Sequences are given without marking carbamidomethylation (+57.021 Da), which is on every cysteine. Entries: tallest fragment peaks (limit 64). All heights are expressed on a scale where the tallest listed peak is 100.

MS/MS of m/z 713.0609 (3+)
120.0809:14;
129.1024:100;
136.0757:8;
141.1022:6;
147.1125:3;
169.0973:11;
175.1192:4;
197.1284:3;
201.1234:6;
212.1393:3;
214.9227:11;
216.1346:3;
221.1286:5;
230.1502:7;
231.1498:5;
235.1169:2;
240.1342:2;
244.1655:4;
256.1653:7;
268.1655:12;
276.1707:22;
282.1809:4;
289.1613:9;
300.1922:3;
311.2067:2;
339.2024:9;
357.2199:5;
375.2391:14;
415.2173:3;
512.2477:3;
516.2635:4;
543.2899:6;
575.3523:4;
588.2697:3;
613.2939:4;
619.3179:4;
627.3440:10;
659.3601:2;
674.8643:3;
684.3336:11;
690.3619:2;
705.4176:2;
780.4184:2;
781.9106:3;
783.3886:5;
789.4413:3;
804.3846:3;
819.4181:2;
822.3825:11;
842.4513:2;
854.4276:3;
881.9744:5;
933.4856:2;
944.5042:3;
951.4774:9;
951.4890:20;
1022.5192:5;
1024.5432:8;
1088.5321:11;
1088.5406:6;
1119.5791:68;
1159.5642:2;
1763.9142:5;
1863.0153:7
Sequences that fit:
1) FKVTVVDTKPAPAVATYSSR [near certain]
PTMs: none | Molecular formula: C97H157N25O29 | Calculated monoisotopic mass: 2136.1579 Da | Bond coverage: 13 of 19 | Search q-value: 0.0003 | From protein: Subtilisin-like protease (LOC100823367, A0A2K2DA75) | Residues: 487-506
Ions assigned: 175.1192 is y1; 512.2477 is y4; 613.2939 is y5; 684.3336 is y6; 783.3886 is y7; 854.4276 is y8; 951.4890 is y9; 1022.5192 is y10; 1119.5791 is y11; 674.8643 is y13^2; 781.9106 is y15^2; 881.9744 is y17^2; 276.1707 is b2; 375.2391 is b3; 575.3523 is b5; 789.4413 is b7; 933.4856 is y9-18; 240.1342 is internal APA; 268.1655 is internal PAV; 282.1809 is internal VTV-18; 300.1922 is internal VTV; 339.2024 is internal APAV; 415.2173 is internal TVVD; 120.0809 is Imm-F; 136.0757 is Imm-Y

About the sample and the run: The sample analysed here came from Brachypodium distachyon. Proteolysis: trypsin. For these measurements the instrument was Q Exactive HF. Processing: isotope clusters collapsed and converted to charge 1; other peaks left as measured.